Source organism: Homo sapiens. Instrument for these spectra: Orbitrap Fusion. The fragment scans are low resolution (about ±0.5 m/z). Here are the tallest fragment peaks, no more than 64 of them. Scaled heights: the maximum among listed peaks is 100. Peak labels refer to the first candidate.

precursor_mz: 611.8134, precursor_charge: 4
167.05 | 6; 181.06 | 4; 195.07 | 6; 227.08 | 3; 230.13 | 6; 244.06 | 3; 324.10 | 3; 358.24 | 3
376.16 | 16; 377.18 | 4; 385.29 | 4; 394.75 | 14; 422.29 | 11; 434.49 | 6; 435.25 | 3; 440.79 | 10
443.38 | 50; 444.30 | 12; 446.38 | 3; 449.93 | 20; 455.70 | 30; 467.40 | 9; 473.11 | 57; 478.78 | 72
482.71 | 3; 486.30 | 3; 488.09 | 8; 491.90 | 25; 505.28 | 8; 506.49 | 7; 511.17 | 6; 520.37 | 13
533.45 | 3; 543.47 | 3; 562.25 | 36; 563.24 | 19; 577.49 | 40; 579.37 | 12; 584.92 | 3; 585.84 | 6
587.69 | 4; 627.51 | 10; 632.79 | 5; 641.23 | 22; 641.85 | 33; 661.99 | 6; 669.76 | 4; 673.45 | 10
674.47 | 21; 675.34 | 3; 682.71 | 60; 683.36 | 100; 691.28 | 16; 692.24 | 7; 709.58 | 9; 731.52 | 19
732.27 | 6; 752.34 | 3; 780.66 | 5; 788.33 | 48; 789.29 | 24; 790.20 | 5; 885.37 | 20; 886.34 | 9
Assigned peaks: b11-H3PO4++ = 683.36, y6++ = 443.38, y5 = 788.33, b9++ = 577.49, y3 = 562.25, y7++ = 491.90, y5 13C = 789.29, b10++ = 641.23, y6 = 885.37, b12-H3PO4++ or b11++ = 731.52, y4 = 691.28, y1 = 376.16, y5++ = 394.75, b8++ = 520.37, b6++ = 422.29, y6 13C = 886.34, y2 = 505.28, y4 13C = 692.24, y1 13C = 377.18, b3 = 486.30, y12-H3PO4++ = 752.34
Assignment: (tmt)-QGANSRPVNQT(ph)PPPEGEK(tmt)
Chance of being right: 99%
Molecular formula: C95[13C]8H169N28[15N]2O36P | Theoretical neutral mass: 2443.2262 Da | Share of listed intensity explained: 49% | Bonds covered: 12 of 17 | Protein match: Tumor necrosis factor receptor superfamily member 16 (NGFR, P08138) | Location: 283-300 | Order not fixed by the main ion series: Q1-A3, N4-R6, P7-V8